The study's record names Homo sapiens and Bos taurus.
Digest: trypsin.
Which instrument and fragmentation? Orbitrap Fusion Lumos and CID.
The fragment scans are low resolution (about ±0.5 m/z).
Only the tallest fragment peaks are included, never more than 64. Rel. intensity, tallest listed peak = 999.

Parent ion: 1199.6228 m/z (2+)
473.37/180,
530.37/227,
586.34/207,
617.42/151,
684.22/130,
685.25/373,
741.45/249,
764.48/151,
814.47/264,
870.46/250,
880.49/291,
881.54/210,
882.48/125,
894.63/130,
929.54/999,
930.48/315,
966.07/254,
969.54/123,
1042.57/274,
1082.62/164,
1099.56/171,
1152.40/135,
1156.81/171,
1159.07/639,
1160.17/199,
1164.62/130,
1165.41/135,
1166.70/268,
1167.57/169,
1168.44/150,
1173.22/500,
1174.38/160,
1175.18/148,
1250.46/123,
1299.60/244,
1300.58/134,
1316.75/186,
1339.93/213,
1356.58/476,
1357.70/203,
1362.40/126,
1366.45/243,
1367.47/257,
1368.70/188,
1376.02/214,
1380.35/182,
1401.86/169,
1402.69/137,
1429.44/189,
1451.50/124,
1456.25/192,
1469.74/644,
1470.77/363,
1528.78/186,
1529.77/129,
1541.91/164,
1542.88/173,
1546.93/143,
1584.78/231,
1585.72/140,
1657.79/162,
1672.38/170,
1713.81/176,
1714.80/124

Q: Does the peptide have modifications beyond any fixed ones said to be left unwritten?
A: Yes, it is modified: a TMT 6/10/11-plex tag on the N-terminus, carbamidomethylation on C11 and a TMT 6/10/11-plex tag on K18.

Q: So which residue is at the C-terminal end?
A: The residue is lysine (K).

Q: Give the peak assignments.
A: 586.34 (b4), 685.25 (b5), 741.45 (y4), 814.47 (b6), 870.46 (y5), 929.54 (b7), 930.48 (b7 iso1), 969.54 (y6), 1042.57 (b8), 1082.62 (y7), 1099.56 (b9), 1299.60 (y9), 1300.58 (y9 iso1), 1316.75 (b11), 1356.58 (y10), 1357.70 (y10 iso1), 1469.74 (y11), 1470.77 (y11 iso1), 1528.78 (b13), 1529.77 (b13 iso1), 1584.78 (y12), 1585.72 (y12 iso1), 1657.79 (b14), 1713.81 (y13), 1714.80 (y13 iso1)

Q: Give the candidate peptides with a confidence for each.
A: (tmt)-DLGAVEDLGGC(cam)LVEYMAK(tmt)
Probability: 99%

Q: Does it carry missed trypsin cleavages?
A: None were missed.

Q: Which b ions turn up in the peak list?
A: b4, b5, b6, b7, b8, b9, b11, b13 and b14.